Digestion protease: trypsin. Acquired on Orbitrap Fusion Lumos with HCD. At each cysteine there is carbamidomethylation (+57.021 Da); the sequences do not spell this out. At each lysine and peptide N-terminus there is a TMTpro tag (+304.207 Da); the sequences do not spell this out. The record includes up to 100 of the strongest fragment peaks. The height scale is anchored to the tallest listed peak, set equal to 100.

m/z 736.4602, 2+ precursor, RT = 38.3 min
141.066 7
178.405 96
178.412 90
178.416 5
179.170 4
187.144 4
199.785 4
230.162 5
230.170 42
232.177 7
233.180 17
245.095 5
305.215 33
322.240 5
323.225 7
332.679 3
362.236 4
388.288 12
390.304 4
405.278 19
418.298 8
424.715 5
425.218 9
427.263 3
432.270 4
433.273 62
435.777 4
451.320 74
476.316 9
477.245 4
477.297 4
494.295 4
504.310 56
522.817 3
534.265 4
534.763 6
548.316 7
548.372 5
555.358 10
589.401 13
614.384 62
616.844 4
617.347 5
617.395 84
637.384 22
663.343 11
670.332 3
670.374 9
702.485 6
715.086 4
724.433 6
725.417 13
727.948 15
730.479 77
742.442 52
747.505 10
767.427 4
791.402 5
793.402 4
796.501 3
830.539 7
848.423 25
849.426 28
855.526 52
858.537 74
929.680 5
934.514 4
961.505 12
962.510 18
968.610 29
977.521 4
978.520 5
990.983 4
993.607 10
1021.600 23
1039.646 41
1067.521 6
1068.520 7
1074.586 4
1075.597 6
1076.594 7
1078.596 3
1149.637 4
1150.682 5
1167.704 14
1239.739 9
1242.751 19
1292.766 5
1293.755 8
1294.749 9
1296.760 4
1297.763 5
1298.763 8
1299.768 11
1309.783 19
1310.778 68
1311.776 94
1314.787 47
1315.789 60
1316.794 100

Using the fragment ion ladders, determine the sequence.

In neutral form, the 2+ precursor at m/z 736.4602 has a mass of 1470.906 Da.

The y series goes from the C-terminus, and its starting value is water plus a proton (19.018):
y1 451.320: +432.302 = K(+304.21)
y2 614.384: +163.064 = Y
y3 742.442: +128.058 = Q
y4 855.526: +113.084 = L/I
y5 968.610: +113.084 = L/I
y6 1039.646: +71.036 = A
The whole peptide (MH+) lies 432.27 above the last y ion, matching Q with the terminal +304.21

From the N-terminus, the b series, with one proton (1.007) as its origin:
b1 433.273: +432.266 = Q with the terminal +304.21
b2 504.310: +71.037 = A
b3 617.395: +113.085 = L/I
b4 730.479: +113.084 = L/I
b5 858.537: +128.058 = Q
b6 1021.600: +163.063 = Y
Last b ion to MH+ minus water: 432.30 = K(+304.21)

Answer: the peptide is QALLQYK, with calculated mass 1470.906 Da. The masses do not tell L from I, so that choice is not read from the ladders.

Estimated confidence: very high
Peaks accounted for: 305.215 [intact tag] | 405.278 [a1] | 433.273 [b1] | 451.320 [y1] | 476.316 [a2] | 504.310 [b2] | 589.401 [a3] | 614.384 [y2] | 617.395 [b3] | 702.485 [a4] | 724.433 [y3-H2O] | 725.417 [y3-NH3] | 727.948 [parent-NH3^2+] | 730.479 [b4] | 742.442 [y3] | 830.539 [a5] | 855.526 [y4] | 858.537 [b5] | 968.610 [y5] | 993.607 [a6] | 1021.600 [b6] | 1039.646 [y6]